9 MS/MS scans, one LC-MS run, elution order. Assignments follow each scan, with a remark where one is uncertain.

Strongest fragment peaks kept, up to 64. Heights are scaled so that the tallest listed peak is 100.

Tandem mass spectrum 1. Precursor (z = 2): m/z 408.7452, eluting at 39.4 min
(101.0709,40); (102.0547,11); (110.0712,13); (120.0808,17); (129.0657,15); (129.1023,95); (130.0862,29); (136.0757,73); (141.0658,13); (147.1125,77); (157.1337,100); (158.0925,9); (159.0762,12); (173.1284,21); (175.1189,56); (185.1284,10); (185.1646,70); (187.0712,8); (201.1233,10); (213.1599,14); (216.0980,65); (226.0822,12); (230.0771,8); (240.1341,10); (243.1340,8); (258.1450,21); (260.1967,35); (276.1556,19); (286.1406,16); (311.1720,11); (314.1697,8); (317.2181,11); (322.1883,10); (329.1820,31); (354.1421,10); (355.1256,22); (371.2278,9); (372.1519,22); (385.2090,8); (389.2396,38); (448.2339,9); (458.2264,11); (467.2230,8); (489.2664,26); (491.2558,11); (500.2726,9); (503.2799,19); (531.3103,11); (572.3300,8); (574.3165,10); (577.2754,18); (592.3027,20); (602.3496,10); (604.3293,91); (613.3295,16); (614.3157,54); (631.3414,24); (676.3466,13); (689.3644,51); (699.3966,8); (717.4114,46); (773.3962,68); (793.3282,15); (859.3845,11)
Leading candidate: VLSQLEK - fairly high
Labelled peaks: 129.1023 -> y1-H2O | 604.3293 -> y5 | 147.1125 -> y1 | 185.1646 -> a2 | 717.4114 -> y6 | 101.0709 -> imm. Q | 389.2396 -> y3 | 329.1820 -> internal LSQ | 130.0862 -> y1-NH3 | 258.1450 -> y2-H2O | 276.1556 -> y2 | 213.1599 -> b2 | 311.1720 -> internal LSQ-H2O | 458.2264 -> internal SQLE | 102.0547 -> imm. E | 500.2726 -> y4-NH3 | 371.2278 -> y3-H2O | 699.3966 -> y6-H2O

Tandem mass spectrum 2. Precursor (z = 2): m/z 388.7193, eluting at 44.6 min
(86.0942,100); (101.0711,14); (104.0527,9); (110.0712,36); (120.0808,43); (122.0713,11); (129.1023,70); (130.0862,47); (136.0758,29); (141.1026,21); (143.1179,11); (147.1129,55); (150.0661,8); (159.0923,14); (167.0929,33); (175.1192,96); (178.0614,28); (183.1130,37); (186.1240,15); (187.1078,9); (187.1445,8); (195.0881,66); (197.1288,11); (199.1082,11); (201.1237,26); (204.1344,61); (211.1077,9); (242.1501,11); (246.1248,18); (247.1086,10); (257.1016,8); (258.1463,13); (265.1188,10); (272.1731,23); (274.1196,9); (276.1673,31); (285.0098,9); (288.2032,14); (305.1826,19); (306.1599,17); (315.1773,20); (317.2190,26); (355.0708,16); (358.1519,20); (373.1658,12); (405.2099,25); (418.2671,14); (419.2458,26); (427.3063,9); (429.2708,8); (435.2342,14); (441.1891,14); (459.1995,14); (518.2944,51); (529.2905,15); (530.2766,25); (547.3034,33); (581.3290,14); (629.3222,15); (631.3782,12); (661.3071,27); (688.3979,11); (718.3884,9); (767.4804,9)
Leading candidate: not identified
A peptide near this m/z would explain some peaks: GHYTIGK (2+, m/z 388.21): 147.1129 -> y1 | 195.0881 -> b2 | 204.1344 -> y2 | 317.2190 -> y3 | 358.1519 -> b3 | 418.2671 -> y4 | 459.1995 -> b4 | 581.3290 -> y5 | 718.3884 -> y6

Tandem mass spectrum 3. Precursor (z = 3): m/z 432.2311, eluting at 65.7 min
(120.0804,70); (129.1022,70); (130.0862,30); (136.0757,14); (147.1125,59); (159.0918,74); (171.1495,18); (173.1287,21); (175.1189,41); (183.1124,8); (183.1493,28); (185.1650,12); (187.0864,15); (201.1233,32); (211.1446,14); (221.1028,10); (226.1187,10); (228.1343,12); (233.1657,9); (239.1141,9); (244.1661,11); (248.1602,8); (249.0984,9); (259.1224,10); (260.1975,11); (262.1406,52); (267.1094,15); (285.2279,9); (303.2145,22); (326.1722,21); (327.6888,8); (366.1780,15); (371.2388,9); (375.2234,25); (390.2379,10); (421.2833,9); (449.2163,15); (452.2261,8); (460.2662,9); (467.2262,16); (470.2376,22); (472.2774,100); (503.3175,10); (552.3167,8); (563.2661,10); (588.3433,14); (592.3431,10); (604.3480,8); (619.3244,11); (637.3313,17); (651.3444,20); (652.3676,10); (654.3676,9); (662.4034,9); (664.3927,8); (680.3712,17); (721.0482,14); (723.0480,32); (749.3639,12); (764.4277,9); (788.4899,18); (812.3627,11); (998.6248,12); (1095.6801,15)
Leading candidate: VEHTIGWPLDK - high
Labelled peaks: 472.2774 -> y4 | 159.0918 -> imm. W | 129.1022 -> y1-H2O | 147.1125 -> y1 | 262.1406 -> y2 | 201.1233 -> a2 | 130.0862 -> y1-NH3 | 375.2234 -> y3 | 326.1722 -> internal PLD | 637.3313 -> b6 | 467.2262 -> b4 | 366.1780 -> b3 | 449.2163 -> b4-H2O | 619.3244 -> b6-H2O
Another precursor seems to contribute: DRPTPLLIGSVK (3+, m/z 432.59): 390.2379 -> y4 | 470.2376 -> b4 | 503.3175 -> y5 | 680.3712 -> b6

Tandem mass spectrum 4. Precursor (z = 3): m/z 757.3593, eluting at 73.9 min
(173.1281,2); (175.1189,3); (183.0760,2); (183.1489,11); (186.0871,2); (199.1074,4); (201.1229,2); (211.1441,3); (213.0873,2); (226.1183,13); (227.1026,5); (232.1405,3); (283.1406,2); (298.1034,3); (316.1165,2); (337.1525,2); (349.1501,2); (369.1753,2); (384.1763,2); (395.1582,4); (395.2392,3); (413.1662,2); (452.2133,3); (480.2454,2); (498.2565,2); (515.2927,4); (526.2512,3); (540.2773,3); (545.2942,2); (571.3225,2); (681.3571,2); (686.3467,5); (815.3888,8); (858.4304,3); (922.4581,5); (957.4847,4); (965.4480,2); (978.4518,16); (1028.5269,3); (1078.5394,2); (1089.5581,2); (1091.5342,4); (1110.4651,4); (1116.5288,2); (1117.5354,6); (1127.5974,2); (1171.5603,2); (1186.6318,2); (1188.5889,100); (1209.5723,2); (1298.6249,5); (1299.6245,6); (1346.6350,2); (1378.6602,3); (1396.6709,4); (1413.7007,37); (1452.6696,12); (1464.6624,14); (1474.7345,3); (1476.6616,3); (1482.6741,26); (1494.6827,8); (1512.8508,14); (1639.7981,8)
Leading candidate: none found

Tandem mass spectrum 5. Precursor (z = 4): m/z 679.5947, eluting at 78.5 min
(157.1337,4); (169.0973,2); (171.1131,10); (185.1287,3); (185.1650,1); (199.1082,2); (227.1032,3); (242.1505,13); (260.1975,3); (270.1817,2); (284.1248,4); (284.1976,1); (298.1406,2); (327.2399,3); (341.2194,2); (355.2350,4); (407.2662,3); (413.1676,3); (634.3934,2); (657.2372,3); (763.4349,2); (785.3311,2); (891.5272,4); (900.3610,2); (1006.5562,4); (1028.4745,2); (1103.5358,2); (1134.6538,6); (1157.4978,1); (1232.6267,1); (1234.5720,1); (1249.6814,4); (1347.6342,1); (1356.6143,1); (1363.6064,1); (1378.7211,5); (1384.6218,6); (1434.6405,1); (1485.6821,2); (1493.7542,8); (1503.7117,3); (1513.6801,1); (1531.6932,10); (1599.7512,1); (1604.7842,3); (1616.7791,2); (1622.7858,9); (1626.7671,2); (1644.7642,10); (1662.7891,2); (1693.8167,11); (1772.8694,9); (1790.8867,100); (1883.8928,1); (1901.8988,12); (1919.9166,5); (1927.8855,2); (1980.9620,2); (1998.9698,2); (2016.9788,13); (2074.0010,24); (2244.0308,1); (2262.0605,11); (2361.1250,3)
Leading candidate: no confident match

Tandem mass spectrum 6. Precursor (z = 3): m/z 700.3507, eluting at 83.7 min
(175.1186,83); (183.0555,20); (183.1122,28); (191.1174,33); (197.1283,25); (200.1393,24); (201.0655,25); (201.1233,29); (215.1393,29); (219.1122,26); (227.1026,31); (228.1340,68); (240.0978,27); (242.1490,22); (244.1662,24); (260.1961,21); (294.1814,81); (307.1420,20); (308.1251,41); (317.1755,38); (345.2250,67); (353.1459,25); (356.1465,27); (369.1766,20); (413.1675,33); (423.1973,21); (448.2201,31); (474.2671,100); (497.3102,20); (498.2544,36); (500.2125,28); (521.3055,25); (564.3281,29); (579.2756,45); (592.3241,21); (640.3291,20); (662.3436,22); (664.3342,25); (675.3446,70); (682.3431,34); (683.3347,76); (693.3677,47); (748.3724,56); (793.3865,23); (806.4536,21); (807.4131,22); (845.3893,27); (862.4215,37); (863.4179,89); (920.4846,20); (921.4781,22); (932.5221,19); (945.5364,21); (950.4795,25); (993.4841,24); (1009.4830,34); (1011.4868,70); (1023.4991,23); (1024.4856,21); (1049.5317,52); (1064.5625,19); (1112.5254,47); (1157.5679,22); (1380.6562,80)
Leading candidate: unassigned

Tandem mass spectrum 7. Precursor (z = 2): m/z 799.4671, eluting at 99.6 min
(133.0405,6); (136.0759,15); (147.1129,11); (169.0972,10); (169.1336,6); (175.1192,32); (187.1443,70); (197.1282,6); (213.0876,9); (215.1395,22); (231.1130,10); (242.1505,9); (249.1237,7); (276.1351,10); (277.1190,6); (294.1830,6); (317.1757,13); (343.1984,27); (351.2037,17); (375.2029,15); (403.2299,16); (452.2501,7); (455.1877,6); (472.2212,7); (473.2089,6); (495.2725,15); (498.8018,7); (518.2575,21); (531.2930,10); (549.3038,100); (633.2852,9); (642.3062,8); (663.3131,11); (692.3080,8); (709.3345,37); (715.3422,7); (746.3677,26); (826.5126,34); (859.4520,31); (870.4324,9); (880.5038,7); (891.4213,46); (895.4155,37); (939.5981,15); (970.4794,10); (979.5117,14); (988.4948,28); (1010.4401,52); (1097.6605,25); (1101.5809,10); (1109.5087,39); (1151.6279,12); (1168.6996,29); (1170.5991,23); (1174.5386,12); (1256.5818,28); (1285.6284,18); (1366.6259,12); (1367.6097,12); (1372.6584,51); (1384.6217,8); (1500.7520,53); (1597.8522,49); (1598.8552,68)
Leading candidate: GSTALASALPSLQLLR - low
Labelled peaks: 826.5126 -> y7 | 175.1192 -> y1 | 1168.6996 -> y11 | 1097.6605 -> y10 | 939.5981 -> y8
Another precursor seems to contribute: TIQFVDWC[+57.0215]PTGFK (2+, m/z 799.89): 147.1129 -> y1 | 215.1395 -> b2 | 294.1830 -> y2 | 343.1984 -> b3 | 351.2037 -> y3 | 452.2501 -> y4 | 549.3038 -> y5 | 709.3345 -> y6 | 895.4155 -> y7 | 1010.4401 -> y8 | 1109.5087 -> y9 | 1256.5818 -> y10

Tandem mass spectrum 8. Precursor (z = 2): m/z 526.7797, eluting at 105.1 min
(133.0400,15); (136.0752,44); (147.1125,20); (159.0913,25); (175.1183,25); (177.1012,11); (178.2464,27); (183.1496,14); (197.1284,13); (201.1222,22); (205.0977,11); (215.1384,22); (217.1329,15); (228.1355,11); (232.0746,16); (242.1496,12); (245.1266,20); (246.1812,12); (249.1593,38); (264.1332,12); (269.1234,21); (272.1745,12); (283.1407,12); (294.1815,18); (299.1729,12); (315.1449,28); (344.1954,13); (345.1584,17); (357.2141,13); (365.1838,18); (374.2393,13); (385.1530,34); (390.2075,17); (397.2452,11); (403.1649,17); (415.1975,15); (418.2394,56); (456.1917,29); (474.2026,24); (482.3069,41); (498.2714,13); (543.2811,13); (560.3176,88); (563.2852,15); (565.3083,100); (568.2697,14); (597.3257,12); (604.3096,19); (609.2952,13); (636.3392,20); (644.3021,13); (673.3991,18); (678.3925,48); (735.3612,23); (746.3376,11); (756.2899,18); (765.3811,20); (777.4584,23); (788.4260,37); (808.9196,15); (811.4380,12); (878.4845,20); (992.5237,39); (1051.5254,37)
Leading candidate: no confident match
A peptide near this m/z would explain some peaks: EIC[+57.0215]AIGFDLWQVK (3+, m/z 526.94): 147.1125 -> y1 | 246.1812 -> y2 | 374.2393 -> y3 | 403.1649 -> b3 | 474.2026 -> b4 | 560.3176 -> y4 | 673.3991 -> y5 | 788.4260 -> y6 | 992.5237 -> y8

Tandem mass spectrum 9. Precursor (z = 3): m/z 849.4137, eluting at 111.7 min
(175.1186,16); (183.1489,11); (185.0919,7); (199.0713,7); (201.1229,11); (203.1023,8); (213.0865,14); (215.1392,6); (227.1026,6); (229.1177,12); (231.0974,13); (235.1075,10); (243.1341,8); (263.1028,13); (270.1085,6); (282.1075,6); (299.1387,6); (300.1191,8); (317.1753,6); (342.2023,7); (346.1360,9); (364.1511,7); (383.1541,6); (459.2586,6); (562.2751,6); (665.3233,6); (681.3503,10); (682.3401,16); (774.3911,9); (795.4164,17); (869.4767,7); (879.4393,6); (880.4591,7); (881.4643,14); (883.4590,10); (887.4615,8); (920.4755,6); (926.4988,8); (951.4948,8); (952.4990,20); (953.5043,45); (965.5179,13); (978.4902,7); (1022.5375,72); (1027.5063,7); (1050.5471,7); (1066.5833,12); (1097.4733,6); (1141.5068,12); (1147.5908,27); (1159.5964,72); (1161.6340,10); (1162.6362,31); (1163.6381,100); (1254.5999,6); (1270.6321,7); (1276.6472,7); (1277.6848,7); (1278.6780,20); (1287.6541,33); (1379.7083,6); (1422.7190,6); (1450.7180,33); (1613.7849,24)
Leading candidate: FDTEVDLLYYQHGGILNYMVR - fairly high
Labelled peaks: 1022.5375 -> y9 | 1159.5964 -> y10 | 1287.6541 -> y11 | 1450.7180 -> y12 | 1613.7849 -> y13 | 795.4164 -> y6 | 175.1186 -> y1 | 682.3401 -> y5 | 263.1028 -> b2 | 965.5179 -> y8 | 235.1075 -> a2 | 346.1360 -> b3-H2O | 342.2023 -> internal DLL | 364.1511 -> b3 | 1270.6321 -> y11-NH3 | 920.4755 -> y15²⁺

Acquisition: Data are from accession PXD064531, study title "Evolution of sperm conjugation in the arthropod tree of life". Recorded for this sample: organism: Cuerna striata; material: spermatostyles (pooled from several males); extract: SDS-PAGE gel slice, in-gel tryptic digest; fraction: gel slice 2. The proteins underwent trypsin digestion. Data acquired on Orbitrap Fusion Lumos.